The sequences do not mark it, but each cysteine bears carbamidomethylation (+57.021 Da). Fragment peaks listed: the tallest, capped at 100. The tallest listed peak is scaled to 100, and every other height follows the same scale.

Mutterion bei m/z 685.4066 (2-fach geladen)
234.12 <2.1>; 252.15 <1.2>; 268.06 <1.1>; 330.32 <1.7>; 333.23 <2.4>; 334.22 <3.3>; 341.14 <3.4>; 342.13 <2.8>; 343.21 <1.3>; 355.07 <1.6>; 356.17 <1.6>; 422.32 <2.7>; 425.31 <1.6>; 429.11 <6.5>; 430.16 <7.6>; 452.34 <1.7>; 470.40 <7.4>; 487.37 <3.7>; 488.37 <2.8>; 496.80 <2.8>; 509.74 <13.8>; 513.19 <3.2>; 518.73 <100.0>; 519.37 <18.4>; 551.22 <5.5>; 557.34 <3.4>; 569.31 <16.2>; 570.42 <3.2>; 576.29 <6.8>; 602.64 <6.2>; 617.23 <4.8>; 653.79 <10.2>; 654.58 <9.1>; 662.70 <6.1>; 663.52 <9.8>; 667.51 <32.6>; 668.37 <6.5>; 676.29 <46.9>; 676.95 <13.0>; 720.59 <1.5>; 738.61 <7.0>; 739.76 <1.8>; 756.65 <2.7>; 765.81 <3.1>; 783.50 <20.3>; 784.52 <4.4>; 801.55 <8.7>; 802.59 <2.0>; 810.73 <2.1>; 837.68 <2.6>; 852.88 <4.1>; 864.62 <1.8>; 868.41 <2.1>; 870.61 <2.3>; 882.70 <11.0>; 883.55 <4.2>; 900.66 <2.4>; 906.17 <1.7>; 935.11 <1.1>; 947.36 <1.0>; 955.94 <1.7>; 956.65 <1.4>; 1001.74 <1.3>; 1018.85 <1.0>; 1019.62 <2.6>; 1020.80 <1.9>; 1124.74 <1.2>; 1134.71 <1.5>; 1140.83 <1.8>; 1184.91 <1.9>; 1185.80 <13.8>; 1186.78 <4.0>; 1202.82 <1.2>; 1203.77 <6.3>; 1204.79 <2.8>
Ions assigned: y6 (801.55), y7 (900.66), y8^2 (518.73), b5 (569.31), b7 (783.50), b9 (1019.62), b10 (1185.80), y2-H2O (333.23), b8 or y7-H2O (882.70), prec-H2O^2 (676.29), y6+i (802.59), b9+i (1020.80), b10+i (1186.78)
Peptide call: FADK(+8)VTIVHR(+10)R(+10)
Conf.: 99%
Lower-ranked matches: none close
Mods: a heavy SILAC label on K4, a heavy SILAC label on R10 and a heavy SILAC label on R11; Chemical formula: C42[13C]18H100N10[15N]10O15; Calculated mass: 1368.7984 Da; Precursor mass error: +0.2 ppm; Intensity explained: 46%; Cleavages seen: 6 of 10; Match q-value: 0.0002; Source protein: Thioredoxin reductase (trxB, P66010); Residues the ladder does not order: F1-D3, T6-I7, V8-H9

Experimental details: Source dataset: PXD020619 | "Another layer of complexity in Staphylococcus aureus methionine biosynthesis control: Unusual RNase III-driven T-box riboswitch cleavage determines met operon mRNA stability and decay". The sample originates from Staphylococcus aureus subsp. aureus str. Newman. The sample: strain: Newman; material: cells; medium: chemically defined medium without methionine; treatment: methionine addition after methionine deprivation; dose: 10 mM methionine. Protease: trypsin. MS2 resolution: low (0.5 m/z tolerance).